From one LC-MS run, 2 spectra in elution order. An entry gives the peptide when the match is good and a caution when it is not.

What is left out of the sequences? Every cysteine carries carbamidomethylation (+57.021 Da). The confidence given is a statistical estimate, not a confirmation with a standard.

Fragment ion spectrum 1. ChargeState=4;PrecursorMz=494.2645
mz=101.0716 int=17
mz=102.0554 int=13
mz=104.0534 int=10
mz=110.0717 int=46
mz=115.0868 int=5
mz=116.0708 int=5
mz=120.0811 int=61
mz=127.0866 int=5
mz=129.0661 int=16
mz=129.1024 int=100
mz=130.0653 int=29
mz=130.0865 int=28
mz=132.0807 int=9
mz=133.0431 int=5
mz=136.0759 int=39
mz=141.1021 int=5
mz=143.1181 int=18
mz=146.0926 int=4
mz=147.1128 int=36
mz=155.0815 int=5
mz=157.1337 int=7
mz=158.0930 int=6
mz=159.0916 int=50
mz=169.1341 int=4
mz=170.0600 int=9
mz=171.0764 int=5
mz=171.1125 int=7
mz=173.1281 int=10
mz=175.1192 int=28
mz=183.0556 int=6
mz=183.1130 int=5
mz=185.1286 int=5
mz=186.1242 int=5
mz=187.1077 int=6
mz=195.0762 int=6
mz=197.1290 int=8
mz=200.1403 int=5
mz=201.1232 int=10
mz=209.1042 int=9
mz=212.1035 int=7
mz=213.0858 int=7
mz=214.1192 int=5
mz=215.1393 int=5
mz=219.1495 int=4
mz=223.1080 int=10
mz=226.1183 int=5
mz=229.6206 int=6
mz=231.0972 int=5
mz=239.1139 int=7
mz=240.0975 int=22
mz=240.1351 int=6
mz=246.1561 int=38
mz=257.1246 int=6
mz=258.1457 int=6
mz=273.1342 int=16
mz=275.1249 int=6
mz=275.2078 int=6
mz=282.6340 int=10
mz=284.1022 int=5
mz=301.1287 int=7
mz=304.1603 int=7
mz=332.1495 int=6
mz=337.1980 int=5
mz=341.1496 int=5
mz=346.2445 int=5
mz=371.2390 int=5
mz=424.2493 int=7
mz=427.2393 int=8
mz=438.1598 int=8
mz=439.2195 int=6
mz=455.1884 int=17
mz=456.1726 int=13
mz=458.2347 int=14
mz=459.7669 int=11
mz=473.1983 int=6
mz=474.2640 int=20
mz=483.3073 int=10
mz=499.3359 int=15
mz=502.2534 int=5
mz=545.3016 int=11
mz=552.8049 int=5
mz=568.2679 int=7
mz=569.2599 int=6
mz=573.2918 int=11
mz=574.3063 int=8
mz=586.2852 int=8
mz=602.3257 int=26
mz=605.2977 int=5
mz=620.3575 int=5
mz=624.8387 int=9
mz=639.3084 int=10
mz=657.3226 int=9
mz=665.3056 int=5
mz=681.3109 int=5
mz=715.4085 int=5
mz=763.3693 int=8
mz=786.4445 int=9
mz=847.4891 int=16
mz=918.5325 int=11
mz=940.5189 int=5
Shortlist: {"QQTDIAVNWAGGLHHAKK": "99%"}
Modified residues: none | Precursor mass error: +2.9 ppm | Intensity explained: 40% | Source protein: Histone deacetylase 1 (HDAC1, Q13547)
Assignments: 147.11 y1; 275.21 y2; 346.24 y3; 483.31 y4; 620.36 y5; 847.49 y8; 424.25 y8++; 918.53 y9; 459.77 y9++; 552.80 y10++; 257.12 b2; 473.20 b4; 586.29 b5; 657.32 b6; 129.10 y1-H2O; 130.09 y1-NH3; 239.11 b2-H2O; 240.10 b2-NH3; 341.15 b3-NH3; 455.19 b4-H2O; 456.17 b4-NH3; 568.27 b5-H2O; 569.26 b5-NH3; 639.31 b6-H2O; 101.07 a1; 337.20 int. HAK; 110.07 imm H; 159.09 imm W

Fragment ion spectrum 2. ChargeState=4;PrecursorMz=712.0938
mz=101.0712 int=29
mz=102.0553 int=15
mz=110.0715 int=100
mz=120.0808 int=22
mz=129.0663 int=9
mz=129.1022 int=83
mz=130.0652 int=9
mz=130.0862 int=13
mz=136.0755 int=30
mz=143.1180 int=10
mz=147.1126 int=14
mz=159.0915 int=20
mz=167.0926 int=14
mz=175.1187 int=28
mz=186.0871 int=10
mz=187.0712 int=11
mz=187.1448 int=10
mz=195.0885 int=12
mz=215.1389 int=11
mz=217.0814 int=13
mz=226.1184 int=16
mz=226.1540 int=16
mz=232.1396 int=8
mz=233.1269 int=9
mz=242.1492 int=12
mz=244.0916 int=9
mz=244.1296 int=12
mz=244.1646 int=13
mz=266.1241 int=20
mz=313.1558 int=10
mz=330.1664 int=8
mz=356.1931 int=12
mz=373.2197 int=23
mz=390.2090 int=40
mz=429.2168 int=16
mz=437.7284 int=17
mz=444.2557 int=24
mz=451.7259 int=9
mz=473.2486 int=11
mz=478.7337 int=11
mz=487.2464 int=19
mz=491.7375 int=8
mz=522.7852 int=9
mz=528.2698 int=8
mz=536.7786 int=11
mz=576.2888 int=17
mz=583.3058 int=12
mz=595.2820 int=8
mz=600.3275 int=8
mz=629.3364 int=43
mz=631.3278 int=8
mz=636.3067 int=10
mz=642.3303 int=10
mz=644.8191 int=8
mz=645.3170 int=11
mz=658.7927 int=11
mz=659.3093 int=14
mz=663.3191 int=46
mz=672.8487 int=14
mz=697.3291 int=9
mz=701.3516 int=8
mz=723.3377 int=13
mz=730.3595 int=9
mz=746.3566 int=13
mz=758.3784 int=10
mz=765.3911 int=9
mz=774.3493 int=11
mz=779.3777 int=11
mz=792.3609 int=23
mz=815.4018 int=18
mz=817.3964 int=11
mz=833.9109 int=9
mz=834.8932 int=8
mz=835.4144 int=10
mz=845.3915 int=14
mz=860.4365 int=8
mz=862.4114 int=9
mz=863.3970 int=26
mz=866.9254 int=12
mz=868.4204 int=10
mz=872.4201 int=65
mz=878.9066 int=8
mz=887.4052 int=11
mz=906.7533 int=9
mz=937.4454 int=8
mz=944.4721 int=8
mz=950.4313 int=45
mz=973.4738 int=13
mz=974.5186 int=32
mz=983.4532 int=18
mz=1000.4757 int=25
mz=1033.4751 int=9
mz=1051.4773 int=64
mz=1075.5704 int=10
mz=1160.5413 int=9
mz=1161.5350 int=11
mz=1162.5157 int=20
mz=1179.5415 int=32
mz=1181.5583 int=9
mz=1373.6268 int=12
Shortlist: {"KN[Deamidated]NRQPYAVSELAGHQTSAESWGTGR": "35%", "KNN[Deamidated]RQPYAVSELAGHQTSAESWGTGR": "35%", "KNNRQ[Deamidated]PYAVSELAGHQTSAESWGTGR": "30%"}
Positional isomers that this scan does not fully resolve.
Source protein: Large ribosomal subunit protein uL4 (RPL4, P36578)
Assignments, assuming the first: 175.12 y1; 232.14 y2; 390.21 y4; 576.29 y5; 663.32 y6; 792.36 y7; 863.40 y8; 950.43 y9; 1051.48 y10; 1179.54 y11; 658.79 y12++; 1373.63 y13; 779.38 y15++; 887.41 y17++; 244.13 b2; 642.33 b5; 451.73 b7++; 973.47 b8; 487.25 b8++; 536.78 b9++; 644.82 b11++; 701.35 b12++; 765.39 b14++; 833.91 b15++; 645.32 y6-H2O; 774.35 y7-H2O; 845.39 y8-H2O; 1033.48 y10-H2O; 1161.54 y11-H2O; 1162.52 y11-NH3; 834.89 y16-H2O++; 878.91 y17-NH3++; 226.12 b2-H2O; 313.16 b5-NH3++; 478.73 b8-NH3++; 528.27 b9-NH3++; 636.31 b11-NH3++; 129.07 int. AG; 167.09 int. GH-CO; 195.09 int. GH; 217.08 int. SE; 242.15 int. LAG; 266.12 int. HQ; 330.17 int. SEL; 101.07 imm Q; 102.06 imm E; 110.07 imm H; 136.08 imm Y; 159.09 imm W

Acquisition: Organism of origin: Homo sapiens. The sample: strain: ZR-75-1; material: cultured breast cancer cells; health: breast carcinoma cell line; method: label-free LC-MS/MS, Q Exactive. The protease here was trypsin. Method used for fragmentation: HCD.